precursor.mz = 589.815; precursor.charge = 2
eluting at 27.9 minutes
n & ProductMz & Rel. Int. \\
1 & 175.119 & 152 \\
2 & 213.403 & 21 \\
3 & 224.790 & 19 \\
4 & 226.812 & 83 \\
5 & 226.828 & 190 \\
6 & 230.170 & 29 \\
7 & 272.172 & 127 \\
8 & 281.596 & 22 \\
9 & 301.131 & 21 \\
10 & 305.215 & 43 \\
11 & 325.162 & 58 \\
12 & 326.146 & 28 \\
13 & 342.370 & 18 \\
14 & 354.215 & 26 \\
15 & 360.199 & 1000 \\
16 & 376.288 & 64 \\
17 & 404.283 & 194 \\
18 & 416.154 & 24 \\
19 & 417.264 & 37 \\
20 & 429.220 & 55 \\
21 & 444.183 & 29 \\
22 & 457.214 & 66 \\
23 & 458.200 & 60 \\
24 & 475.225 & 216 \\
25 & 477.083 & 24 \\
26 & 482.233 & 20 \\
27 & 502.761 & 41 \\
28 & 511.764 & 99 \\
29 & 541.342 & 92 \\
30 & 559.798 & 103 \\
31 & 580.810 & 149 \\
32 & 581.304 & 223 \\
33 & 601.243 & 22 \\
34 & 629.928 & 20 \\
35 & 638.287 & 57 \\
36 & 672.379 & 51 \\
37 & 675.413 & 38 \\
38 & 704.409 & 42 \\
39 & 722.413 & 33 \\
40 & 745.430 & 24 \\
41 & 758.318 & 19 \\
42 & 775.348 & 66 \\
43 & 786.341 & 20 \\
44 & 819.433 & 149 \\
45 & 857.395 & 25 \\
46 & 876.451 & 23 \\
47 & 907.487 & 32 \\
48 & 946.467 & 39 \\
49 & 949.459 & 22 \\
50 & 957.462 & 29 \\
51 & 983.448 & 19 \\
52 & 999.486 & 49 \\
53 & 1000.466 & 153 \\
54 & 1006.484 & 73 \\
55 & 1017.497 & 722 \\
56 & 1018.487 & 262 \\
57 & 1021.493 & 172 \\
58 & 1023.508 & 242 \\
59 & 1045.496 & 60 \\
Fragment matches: 175.119 y1 | 360.199 y3 | 475.225 y4 | 638.287 y5 | 775.348 y6 | 404.283 b1 | 541.342 b2 | 704.409 b3 | 819.433 b4 | 876.451 b5 | 502.761 b6^2 | 457.214 y4-18 | 458.200 y4-17 | 758.318 y6-17 | 376.288 a1 | 580.810 precursor-18^2 | 581.304 precursor-17^2 | 301.131 int(HY) | 416.154 int(HYN[Deamidated]) | 305.215 cleaved tag
Proposed sequence: [TMTpro]-VHYN[Deamidated]GQR
Probability correct: 99%
Lower-ranked matches: -
PTMs: a TMTpro tag on the N-terminus and deamidation on N4
Elemental formula: C45[13C]7H80N14[15N]2O15
Calculated monoisotopic mass: 1177.6165 Da
Matched intensity: 47%
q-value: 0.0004
Measured neutral mass: 1177.615 Da

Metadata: Enzyme used for proteolysis: trypsin. Note that the instrument was Orbitrap Fusion Lumos.